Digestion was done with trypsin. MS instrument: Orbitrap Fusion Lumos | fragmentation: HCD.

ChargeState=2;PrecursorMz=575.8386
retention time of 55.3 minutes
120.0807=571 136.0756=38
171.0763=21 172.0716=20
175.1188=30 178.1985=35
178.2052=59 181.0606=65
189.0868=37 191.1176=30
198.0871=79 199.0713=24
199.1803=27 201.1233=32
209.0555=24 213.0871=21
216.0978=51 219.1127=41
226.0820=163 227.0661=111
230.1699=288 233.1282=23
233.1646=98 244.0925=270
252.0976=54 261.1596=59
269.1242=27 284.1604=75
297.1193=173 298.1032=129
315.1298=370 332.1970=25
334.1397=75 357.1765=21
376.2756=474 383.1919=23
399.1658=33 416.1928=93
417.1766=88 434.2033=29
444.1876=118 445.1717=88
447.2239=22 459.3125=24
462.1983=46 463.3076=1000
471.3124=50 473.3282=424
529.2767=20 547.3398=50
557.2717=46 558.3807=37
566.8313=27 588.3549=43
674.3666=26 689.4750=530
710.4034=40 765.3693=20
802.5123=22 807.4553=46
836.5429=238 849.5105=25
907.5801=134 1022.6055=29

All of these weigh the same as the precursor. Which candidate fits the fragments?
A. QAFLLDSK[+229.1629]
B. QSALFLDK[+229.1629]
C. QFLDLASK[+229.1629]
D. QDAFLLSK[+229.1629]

The answer is D. Matched fragment ions of the b and y series: 3 for A, 3 for B, 3 for C and 9 for D.

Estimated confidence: very strong
Interpreted peaks: 120.0807 imm. F, 191.1176 int(AF-CO), 201.1233 int(LS), 216.0978 a2, 219.1127 int(AF), 226.0820 b2-H2O, 227.0661 b2-NH3, 230.1699 tag ion, 233.1646 int(FL-CO), 244.0925 b2, 261.1596 int(FL), 297.1193 b3-H2O, 298.1032 b3-NH3, 315.1298 b3, 332.1970 int(AFL), 334.1397 int(DAF), 376.2756 y1, 434.2033 a4, 444.1876 b4-H2O, 445.1717 b4-NH3, 447.2239 int(DAFL), 462.1983 b4, 463.3076 y2, 557.2717 b5-H2O, 558.3807 y3-H2O, 566.8313 precursor-H2O²⁺, 689.4750 y4, 836.5429 y5, 907.5801 y6, 1022.6055 y7